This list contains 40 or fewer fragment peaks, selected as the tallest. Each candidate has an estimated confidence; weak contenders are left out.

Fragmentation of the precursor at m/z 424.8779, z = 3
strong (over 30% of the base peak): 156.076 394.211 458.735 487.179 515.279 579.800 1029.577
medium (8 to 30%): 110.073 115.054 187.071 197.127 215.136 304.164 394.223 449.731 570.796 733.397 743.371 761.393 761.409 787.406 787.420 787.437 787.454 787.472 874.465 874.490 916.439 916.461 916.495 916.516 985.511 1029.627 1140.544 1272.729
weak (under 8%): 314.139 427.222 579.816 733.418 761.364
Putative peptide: GGEIEGFRLSAH (confidence 0.99)
Mods: none
Monoisotopic mass: 1271.6258 Da
Share of listed intensity explained: 46%
Bonds covered: 6 of 11
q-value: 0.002
Protein's organism: Homo sapiens
Precursor neutral mass: 1271.612 Da
What each peak is: y9++ at 515.279, y8++ at 458.735, y10++ at 579.800, y7++ at 394.211, y1 at 156.076, y8 at 916.461, H immonium at 110.073, y7 at 787.420, y10-H2O++ at 570.796, y8-H2O++ at 449.731, internal GE at 187.071, y4 at 427.222

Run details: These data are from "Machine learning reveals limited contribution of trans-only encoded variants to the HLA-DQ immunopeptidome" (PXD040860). Taxon: Homo sapiens. Recorded for this sample: run type: fraction series; strain: IHW09004; material: HLA-homozygous B lymphoblastoid cells; medium: RPMI with 15% fetal bovine serum and sodium pyruvate; extract: HLA-DQ-bound peptides (SPVL3 antibody affinity eluate); fraction: RP-HPLC fraction 19. Note that the peptides were measured with no protease digestion. Data were collected on TripleTOF 5600.